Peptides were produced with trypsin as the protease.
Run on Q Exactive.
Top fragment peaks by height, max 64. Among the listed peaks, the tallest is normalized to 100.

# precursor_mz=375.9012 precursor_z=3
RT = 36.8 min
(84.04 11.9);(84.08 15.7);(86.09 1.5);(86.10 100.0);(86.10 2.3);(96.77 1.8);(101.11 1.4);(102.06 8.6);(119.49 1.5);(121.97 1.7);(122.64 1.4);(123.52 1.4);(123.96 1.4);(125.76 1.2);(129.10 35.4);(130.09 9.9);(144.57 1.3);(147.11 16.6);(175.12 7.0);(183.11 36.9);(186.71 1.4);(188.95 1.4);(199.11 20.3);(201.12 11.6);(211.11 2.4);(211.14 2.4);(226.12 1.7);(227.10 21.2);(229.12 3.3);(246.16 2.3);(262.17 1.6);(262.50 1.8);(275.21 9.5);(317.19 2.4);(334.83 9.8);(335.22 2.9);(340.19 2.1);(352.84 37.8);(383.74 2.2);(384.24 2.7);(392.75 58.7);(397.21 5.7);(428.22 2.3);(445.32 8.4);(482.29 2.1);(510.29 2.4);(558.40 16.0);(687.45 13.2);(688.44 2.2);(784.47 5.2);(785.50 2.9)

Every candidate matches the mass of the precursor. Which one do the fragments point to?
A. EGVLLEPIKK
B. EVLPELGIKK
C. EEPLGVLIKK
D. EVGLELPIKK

B

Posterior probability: 0.99
Annotation:
| m/z | ion |
|---|---|
| 147.11 | y1 |
| 275.21 | y2 |
| 445.32 | y4 |
| 558.40 | y5 |
| 687.45 | y6 |
| 392.75 | y7 2+ |
| 262.17 | y7 3+ |
| 229.12 | b2 |
| 129.10 | y1-H2O |
| 130.09 | y1-NH3 |
| 335.22 | y6-H2O 2+ |
| 383.74 | y7-H2O 2+ |
| 384.24 | y7-NH3 2+ |
| 211.11 | b2-H2O |
| 102.06 | a1 |
| 201.12 | a2 |
| 199.11 | internal-PE-CO |
| 211.14 | internal-LP |
| 227.10 | internal-PE |
| 397.21 | internal-PELG |
| 510.29 | internal-PELGI |
| 84.04 | immonium E-H2O |
| 84.08 | immonium K-NH3 |
| 86.10 | immonium L/I |
| 101.11 | immonium K |